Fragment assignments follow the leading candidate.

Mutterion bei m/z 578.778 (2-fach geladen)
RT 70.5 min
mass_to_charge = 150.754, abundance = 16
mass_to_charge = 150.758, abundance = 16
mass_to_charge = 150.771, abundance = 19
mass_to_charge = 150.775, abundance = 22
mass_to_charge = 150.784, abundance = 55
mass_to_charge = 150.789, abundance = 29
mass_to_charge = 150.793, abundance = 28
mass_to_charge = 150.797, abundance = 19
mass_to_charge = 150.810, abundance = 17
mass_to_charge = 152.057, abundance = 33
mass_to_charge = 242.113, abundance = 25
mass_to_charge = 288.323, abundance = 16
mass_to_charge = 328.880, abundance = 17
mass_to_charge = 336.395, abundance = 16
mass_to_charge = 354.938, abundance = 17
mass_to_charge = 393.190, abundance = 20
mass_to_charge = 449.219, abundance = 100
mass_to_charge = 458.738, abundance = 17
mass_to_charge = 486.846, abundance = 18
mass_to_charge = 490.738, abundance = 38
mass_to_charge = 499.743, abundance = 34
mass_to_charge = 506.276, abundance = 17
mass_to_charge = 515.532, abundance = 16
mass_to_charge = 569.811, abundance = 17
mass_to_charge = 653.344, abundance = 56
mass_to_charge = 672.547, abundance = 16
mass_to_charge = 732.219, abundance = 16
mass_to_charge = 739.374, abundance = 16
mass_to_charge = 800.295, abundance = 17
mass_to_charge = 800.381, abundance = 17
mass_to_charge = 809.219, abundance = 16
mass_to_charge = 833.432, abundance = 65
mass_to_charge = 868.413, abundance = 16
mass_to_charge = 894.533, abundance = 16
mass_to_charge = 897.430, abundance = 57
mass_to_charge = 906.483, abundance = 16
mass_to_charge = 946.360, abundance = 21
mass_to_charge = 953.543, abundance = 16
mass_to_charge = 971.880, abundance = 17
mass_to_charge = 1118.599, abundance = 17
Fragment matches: 393.190 is y3; 506.276 is y4; 653.344 is y5; 800.381 is y6; 897.430 is y7; 449.219 is y7++; 499.743 is y8++; 833.432 is y7-CH4SO; 490.738 is y8-H2O++; 242.113 is b3-H2O
Possible sequences:
* ASTPM[Oxidation]FLMSR	0.99
Molecular formula: C49H81N13O15S2
Cleavages seen: 6 of 9
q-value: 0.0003
Protein: Asparagine synthetase [glutamine-hydrolyzing] (CHLRE_01g004300v5, A8JG07)
Location: 327-336
Protein's organism: Chlamydomonas reinhardtii
Measured neutral mass: 1155.541 Da

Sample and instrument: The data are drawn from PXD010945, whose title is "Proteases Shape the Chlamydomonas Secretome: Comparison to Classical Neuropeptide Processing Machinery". This one is from Chlamydomonas reinhardtii. Digested with trypsin. Run on Orbitrap Fusion.